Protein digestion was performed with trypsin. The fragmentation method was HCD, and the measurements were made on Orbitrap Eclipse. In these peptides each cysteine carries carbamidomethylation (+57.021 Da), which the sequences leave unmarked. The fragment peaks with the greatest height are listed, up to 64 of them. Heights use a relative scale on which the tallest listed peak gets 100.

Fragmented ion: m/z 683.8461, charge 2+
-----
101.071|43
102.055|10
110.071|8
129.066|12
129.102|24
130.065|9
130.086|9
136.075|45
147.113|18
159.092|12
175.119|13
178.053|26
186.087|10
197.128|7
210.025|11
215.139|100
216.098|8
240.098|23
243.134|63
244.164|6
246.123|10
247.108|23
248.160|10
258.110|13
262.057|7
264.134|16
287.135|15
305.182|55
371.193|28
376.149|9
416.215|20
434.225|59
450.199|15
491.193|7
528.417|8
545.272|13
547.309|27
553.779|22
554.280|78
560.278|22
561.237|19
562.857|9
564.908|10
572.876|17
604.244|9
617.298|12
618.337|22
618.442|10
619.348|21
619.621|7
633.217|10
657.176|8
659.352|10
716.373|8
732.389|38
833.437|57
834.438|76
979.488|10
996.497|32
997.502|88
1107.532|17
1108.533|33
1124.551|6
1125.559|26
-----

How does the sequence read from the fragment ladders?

The precursor ion (m/z 683.8461, charge 2+) has a neutral mass of 1365.678 Da.

Start at 19.018 (water plus a proton) and follow the y series from the C-terminus:
y1 147.113: +128.095 = K
y2 248.160: +101.047 = T
y3 305.182: +57.022 = G
y4 434.225: +129.043 = E
y5 547.309: +113.084 = L/I
y7 732.389: +185.080 = a mass that would fit A + N, or G + Q
y8 833.437: +101.048 = T
y9 996.497: +163.060 = Y
y10 1124.551: +128.054 = Q
From the last y ion to the whole peptide (MH+): 242.13 = a mass that would fit E + L/I, or K + N

b series from the N-terminal end, starting value H+ (1.007):
b2 243.134: +242.127 = a mass that would fit E + L/I, or K + N
b3 371.193: +128.059 = Q

Putting the steps together: {242.127}QYT{185.080}LEGTK. This is not a full sequence. L is written for L/I.

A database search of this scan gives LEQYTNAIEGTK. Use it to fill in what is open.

242.127 Da is LE, whose residues add up to 242.127.
185.080 Da is NA, whose residues add up to 185.080.
Its calculated mass is 1365.678 Da, and the precursor gives 1365.678.

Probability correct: 99%
Peak annotations:
101.071  imm Q
102.055  imm E
129.102  y1-H2O
130.086  y1-NH3
136.075  imm Y
147.113  y1
186.087  int(NA)
215.139  a2
216.098  int(TN)
240.098  int(EQ-H2O)
243.134  b2
248.160  y2
258.110  int(EQ)
287.135  int(TNA)
305.182  y3
371.193  b3
416.215  y4-H2O
434.225  y4
450.199  int(YTNA)
547.309  y5
553.779  y10-H2O^2
617.298  b5-H2O
732.389  y7
833.437  y8
996.497  y9
1107.532  y10-NH3
1124.551  y10